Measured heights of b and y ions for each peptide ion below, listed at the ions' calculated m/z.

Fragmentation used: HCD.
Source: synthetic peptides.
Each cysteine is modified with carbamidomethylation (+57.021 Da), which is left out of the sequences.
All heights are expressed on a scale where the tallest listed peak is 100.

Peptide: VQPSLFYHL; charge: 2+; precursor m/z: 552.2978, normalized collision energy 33
MZ 876.461 INT 100 (y7)
MZ 269.161 INT 72 (y2)
MZ 228.134 INT 63 (b2)
MZ 432.224 INT 34 (y3)
MZ 438.734 INT 30 (y7 2+)
MZ 779.409 INT 24 (y6)
MZ 579.293 INT 22 (y4)
MZ 692.377 INT 15 (y5)
MZ 132.102 INT 1 (y1)
MZ 390.208 INT 1 (y6 2+)

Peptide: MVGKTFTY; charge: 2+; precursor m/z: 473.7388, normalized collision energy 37
MZ 182.081 INT 100 (y1)
MZ 283.129 INT 98 (y2)
MZ 231.116 INT 49 (b2)
MZ 716.361 INT 48 (y6)
MZ 517.280 INT 46 (b5)
MZ 416.233 INT 33 (b4)
MZ 815.430 INT 12 (y7)
MZ 659.340 INT 9 (y5)
MZ 430.197 INT 9 (y3)
MZ 288.138 INT 9 (b3)
MZ 531.245 INT 4 (y4)
MZ 664.349 INT 3 (b6)
MZ 259.144 INT 3 (b5 2+)
MZ 765.396 INT 1 (b7)

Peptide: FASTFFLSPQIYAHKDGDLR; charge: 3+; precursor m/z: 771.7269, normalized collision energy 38
MZ 288.203 INT 100 (y2)
MZ 219.113 INT 30 (b2)
MZ 1074.533 INT 28 (y9)
MZ 460.251 INT 28 (y4)
MZ 911.469 INT 22 (y8)
MZ 840.432 INT 18 (y7)
MZ 175.119 INT 15 (y1)
MZ 1412.728 INT 13 (y12)
MZ 706.868 INT 13 (y12 2+)
MZ 703.373 INT 13 (y6)
MZ 1187.617 INT 10 (y10)
MZ 288.143 INT 9 (y5 2+)
MZ 575.278 INT 9 (y5)
MZ 750.384 INT 8 (y13 2+)
MZ 1126.557 INT 5 (b10)
MZ 1499.760 INT 5 (y13)
MZ 306.145 INT 5 (b3)
MZ 420.720 INT 4 (y7 2+)
MZ 1315.675 INT 4 (y11)
MZ 537.770 INT 3 (y9 2+)
MZ 594.312 INT 2 (y10 2+)
MZ 554.261 INT 2 (b5)
MZ 456.238 INT 2 (y8 2+)
MZ 658.341 INT 2 (y11 2+)
MZ 202.119 INT 1 (y3 2+)

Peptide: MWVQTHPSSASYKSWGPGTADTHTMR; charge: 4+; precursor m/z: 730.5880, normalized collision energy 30
MZ 1143.521 INT 100 (y11)
MZ 318.127 INT 89 (b2)
MZ 175.119 INT 84 (y1)
MZ 645.314 INT 79 (y5)
MZ 1086.500 INT 66 (y10)
MZ 1068.992 INT 62 (y20 2+)
MZ 544.266 INT 48 (y4)
MZ 543.753 INT 47 (y10 2+)
MZ 572.264 INT 43 (y11 2+)
MZ 831.378 INT 36 (y7)
MZ 760.341 INT 29 (y6)
MZ 989.447 INT 27 (y9)
MZ 792.366 INT 25 (y22 3+)
MZ 868.075 INT 24 (y24 3+)
MZ 407.207 INT 22 (y3)
MZ 1416.632 INT 22 (y13)
MZ 606.777 INT 20 (b11 2+)
MZ 1329.600 INT 20 (y12)
MZ 932.425 INT 19 (y8)
MZ 854.399 INT 19 (y15 2+)
MZ 665.304 INT 18 (y12 2+)
MZ 1138.016 INT 16 (b21 2+)
MZ 563.261 INT 10 (b10 2+)
MZ 1020.466 INT 10 (y19 2+)
MZ 783.361 INT 10 (b6)
MZ 976.950 INT 9 (y18 2+)
MZ 417.195 INT 9 (b3)
MZ 994.460 INT 9 (b18 2+)
MZ 708.820 INT 9 (y13 2+)
MZ 772.867 INT 8 (y14 2+)
MZ 880.413 INT 8 (b7)
MZ 758.683 INT 8 (y21 3+)
MZ 272.637 INT 7 (y4 2+)
MZ 712.997 INT 7 (y20 3+)
MZ 323.160 INT 6 (y5 2+)
MZ 306.159 INT 6 (y2)

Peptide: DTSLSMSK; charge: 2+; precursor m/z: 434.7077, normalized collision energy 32
MZ 652.333 INT 100 (y6)
MZ 452.217 INT 71 (y4)
MZ 234.145 INT 46 (y2)
MZ 565.301 INT 34 (y5)
MZ 217.082 INT 26 (b2)
MZ 365.185 INT 25 (y3)
MZ 147.113 INT 14 (y1)
MZ 417.198 INT 3 (b4)
MZ 753.381 INT 2 (y7)
MZ 304.114 INT 2 (b3)
MZ 377.194 INT 2 (y7 2+)
MZ 283.154 INT 1 (y5 2+)

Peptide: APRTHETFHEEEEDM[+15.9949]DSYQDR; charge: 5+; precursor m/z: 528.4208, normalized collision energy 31
MZ 581.268 INT 100 (y4)
MZ 418.204 INT 91 (y3)
MZ 570.245 INT 59 (b14 3+)
MZ 854.864 INT 48 (b14 2+)
MZ 668.300 INT 42 (y5)
MZ 668.307 INT 42 (b11 2+)
MZ 531.902 INT 35 (b13 3+)
MZ 175.119 INT 33 (y1)
MZ 732.829 INT 25 (b12 2+)
MZ 797.350 INT 20 (b13 2+)
MZ 290.146 INT 20 (y2)
MZ 783.327 INT 16 (y6)
MZ 488.888 INT 15 (b12 3+)
MZ 539.265 INT 15 (b9 2+)
MZ 445.874 INT 13 (b11 3+)
MZ 346.677 INT 12 (b6 2+)
MZ 603.786 INT 9 (b10 2+)
MZ 282.156 INT 9 (b5 2+)
MZ 563.305 INT 9 (b5)
MZ 940.464 INT 7 (b8)
MZ 402.860 INT 6 (b10 3+)
MZ 291.138 INT 5 (y4 2+)
MZ 856.351 INT 5 (y20 3+)
MZ 397.201 INT 5 (b7 2+)
MZ 359.846 INT 4 (b9 3+)
MZ 619.257 INT 4 (b15 3+)
MZ 169.097 INT 3 (b2)
MZ 209.606 INT 2 (y3 2+)
MZ 1077.522 INT 2 (b9)

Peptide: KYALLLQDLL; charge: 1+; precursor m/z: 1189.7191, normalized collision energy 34
MZ 589.371 INT 100 (b5)
MZ 702.455 INT 73 (b6)
MZ 945.540 INT 59 (b8)
MZ 476.287 INT 58 (b4)
MZ 830.513 INT 31 (b7)
MZ 1058.625 INT 27 (b9)
MZ 363.203 INT 20 (b3)
MZ 292.166 INT 7 (b2)
MZ 488.271 INT 7 (y4)
MZ 601.356 INT 4 (y5)
MZ 898.561 INT 3 (y8)
MZ 714.440 INT 2 (y6)
MZ 245.186 INT 2 (y2)
MZ 827.524 INT 2 (y7)